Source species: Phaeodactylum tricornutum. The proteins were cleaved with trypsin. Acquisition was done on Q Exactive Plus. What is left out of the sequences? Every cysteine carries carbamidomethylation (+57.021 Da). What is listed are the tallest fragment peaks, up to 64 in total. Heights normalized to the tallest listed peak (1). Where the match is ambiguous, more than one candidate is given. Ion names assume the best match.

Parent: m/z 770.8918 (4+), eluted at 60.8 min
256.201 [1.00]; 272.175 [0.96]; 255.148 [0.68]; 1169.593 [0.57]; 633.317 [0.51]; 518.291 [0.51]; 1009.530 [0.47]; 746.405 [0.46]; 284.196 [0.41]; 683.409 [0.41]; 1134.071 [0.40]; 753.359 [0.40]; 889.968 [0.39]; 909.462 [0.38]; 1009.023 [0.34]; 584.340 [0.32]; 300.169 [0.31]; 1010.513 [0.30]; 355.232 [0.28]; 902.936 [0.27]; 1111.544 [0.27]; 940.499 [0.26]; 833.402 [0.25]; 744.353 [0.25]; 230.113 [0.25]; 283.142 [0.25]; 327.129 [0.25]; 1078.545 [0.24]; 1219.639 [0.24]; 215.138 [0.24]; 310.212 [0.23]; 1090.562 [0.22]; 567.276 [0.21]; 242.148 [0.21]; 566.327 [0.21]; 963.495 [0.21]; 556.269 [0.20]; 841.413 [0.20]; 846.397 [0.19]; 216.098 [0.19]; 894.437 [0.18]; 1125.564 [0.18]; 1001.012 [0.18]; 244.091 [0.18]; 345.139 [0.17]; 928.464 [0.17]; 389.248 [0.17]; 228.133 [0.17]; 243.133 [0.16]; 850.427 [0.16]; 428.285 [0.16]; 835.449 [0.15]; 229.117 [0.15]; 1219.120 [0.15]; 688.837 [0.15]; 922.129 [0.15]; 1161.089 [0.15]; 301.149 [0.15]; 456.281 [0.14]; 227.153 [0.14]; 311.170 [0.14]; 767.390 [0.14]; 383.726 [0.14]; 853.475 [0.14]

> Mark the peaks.
389.248 = y(3) | 518.291 = y(4) | 633.317 = y(5) | 746.405 = y(6) | 909.462 = y(7) | 1010.513 = y(8) | 1111.544 = y(9) | 889.968 = y(15)^2 | 940.499 = y(16)^2 | 1009.023 = y(17)^2 | 1090.562 = y(18)^2 | 1134.071 = y(19)^2 | 1169.593 = y(20)^2 | 1219.120 = y(21)^2 | 300.169 = b(2) | 1125.564 = y(19)-NH3^2 | 1161.089 = y(20)-NH3^2 | 272.175 = a(2) | 327.129 = int. ENT-H2O | 345.139 = int. ENT | 1009.530 = y(17)^2+i

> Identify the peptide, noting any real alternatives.
* WLENTVASYHTPRPVFATTYLDETLR (99%)

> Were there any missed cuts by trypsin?
Zero missed sites.

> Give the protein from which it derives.
Plastid lipid-associated protein/fibrillin conserved domain-containing protein (PHATRDRAFT_49943, B7GCE0), residues 357 to 382.